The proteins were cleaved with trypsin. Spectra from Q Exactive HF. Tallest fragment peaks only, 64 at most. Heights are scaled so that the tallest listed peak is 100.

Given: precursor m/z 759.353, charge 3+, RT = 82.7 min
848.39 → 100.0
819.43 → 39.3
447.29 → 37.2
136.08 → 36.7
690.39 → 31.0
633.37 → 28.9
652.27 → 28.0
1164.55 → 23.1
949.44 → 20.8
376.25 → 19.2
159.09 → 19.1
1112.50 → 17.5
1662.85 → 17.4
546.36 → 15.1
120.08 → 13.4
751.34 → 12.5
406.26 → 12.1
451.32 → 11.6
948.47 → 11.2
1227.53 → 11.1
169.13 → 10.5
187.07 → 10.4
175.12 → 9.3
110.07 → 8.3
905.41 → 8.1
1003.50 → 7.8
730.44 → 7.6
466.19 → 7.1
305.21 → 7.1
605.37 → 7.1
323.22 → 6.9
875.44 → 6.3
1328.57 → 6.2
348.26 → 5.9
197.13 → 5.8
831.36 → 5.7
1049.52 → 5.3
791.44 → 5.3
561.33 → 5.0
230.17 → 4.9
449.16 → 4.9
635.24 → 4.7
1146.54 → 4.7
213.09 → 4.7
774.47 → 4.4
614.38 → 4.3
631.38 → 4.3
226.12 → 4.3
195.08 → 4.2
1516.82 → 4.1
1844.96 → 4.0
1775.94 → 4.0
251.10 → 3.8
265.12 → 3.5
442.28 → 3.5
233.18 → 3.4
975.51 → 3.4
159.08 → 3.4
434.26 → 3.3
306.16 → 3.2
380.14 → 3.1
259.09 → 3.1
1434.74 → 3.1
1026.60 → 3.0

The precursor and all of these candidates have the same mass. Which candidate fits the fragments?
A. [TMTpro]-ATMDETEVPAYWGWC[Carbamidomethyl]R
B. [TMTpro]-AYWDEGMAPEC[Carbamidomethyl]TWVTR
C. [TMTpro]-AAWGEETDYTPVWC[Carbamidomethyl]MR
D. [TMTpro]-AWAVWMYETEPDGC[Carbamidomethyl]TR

It is C, [TMTpro]-AAWGEETDYTPVWC[Carbamidomethyl]MR.

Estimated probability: 99%
Interpreted peaks:
y(6): 848.39
b(5): 819.43
b(2): 447.29
imm Y: 136.08
b(4): 690.39
b(3): 633.37
y(4): 652.27
b(8): 1164.55
y(7): 949.44
b(1): 376.25
imm W: 159.09
y(8): 1112.50
y(5): 751.34
b(6): 948.47
y(9): 1227.53
int(PV-CO): 169.13
int(GE): 187.07
y(1): 175.12
y(3): 466.19
intact tag: 305.21
a(3): 605.37
y(10): 1328.57
a(1): 348.26
int(PV): 197.13
y(6)-NH3: 831.36
b(7): 1049.52
a(5): 791.44
y(3)-NH3: 449.16
y(4)-NH3: 635.24
b(8)-H2O: 1146.54
int(YT): 265.12
int(GE-CO): 159.08
y(2): 306.16
int(TDY): 380.14
int(EE): 259.09